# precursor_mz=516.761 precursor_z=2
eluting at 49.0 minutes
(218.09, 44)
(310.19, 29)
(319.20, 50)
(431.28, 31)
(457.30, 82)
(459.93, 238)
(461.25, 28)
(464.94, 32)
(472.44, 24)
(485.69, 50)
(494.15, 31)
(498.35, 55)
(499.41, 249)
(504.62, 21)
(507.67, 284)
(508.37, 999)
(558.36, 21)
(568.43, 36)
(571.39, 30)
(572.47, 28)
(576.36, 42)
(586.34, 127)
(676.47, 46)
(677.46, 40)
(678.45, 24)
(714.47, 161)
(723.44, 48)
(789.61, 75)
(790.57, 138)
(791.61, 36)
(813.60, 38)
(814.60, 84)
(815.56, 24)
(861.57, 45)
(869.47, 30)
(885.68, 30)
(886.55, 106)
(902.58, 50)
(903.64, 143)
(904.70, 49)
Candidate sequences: {"NGFKEFYK": 0.99}
Mods: none
Calculated mass: 1031.5076 Da
Explained intensity: 36%
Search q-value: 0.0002
Taxon: Staphylococcus aureus
Neutral mass: 1031.507 Da
Stretches of unproven order: none
Peak annotations:
m/z 310.19: y2
m/z 319.20: b3
m/z 431.28: y6++
m/z 457.30: y3
m/z 459.93: y7++
m/z 507.67: p-H2O++
m/z 558.36: b5-H2O
m/z 568.43: y4-H2O
m/z 576.36: b5
m/z 586.34: y4
m/z 714.47: y5
m/z 723.44: b6
m/z 861.57: y6
m/z 869.47: b7-NH3
m/z 886.55: b7

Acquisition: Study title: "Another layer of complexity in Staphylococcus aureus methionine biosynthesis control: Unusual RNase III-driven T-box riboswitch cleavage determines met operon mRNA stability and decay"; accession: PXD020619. Sample origin: Staphylococcus aureus subsp. aureus str. Newman. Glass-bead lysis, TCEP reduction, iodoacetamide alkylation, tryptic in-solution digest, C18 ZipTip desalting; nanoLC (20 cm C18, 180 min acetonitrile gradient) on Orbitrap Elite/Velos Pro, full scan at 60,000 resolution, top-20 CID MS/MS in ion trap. Peptides were produced with trypsin as the protease. Fragmentation | CID. Fragment tolerance: 0.5 m/z.